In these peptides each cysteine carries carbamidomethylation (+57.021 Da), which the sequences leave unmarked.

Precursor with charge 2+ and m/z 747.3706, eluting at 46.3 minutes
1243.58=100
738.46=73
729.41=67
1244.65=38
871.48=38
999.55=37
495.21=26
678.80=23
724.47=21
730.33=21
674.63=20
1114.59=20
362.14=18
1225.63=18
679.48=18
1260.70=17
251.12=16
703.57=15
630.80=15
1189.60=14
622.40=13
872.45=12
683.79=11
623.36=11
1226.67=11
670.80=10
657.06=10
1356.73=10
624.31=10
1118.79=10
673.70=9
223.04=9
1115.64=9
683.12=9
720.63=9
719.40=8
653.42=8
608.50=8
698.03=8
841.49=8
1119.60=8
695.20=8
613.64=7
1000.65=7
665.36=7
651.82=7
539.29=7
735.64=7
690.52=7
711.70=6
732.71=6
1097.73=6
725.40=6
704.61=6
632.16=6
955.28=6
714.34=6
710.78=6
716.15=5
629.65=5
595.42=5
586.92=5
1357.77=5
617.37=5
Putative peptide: HIEDKFANYAASK
Probability correct: 0.99
Formula: C67H100N18O21
Calculated monoisotopic mass: 1492.7310 Da
Mass error: -2.9 ppm
Protein match: Type II NADH:quinone oxidoreductase (SAV0941, Q99VE0)
Protein's organism: Staphylococcus aureus
Measured neutral mass: 1492.727 Da
Order taken from the database: Y9-A10, S12-K13
Annotated peaks:
m/z 539.29: y5
m/z 653.42: y6
m/z 724.47: y7
m/z 871.48: y8
m/z 999.55: y9
m/z 1114.59: y10
m/z 1243.58: y11
m/z 622.40: y11 2+
m/z 1356.73: y12
m/z 678.80: y12 2+
m/z 251.12: b2
m/z 495.21: b4
m/z 623.36: b5
m/z 841.49: b7
m/z 1189.60: b10
m/z 1260.70: b11
m/z 630.80: b11 2+
m/z 1225.63: y11-H2O
m/z 362.14: b3-H2O
m/z 738.46: parent-H2O 2+
m/z 725.40: y7 isotope
m/z 872.45: y8 isotope
m/z 1000.65: y9 isotope
m/z 1115.64: y10 isotope
m/z 1226.67: y11-H2O isotope
m/z 1244.65: y11 isotope
m/z 1357.77: y12 isotope

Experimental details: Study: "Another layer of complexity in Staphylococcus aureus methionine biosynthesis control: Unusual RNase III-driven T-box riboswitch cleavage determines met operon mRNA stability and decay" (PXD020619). Species sampled: Staphylococcus aureus subsp. aureus str. Newman. Digested with trypsin. Peptide fragmentation: CID. Fragment tolerance: 0.5 m/z.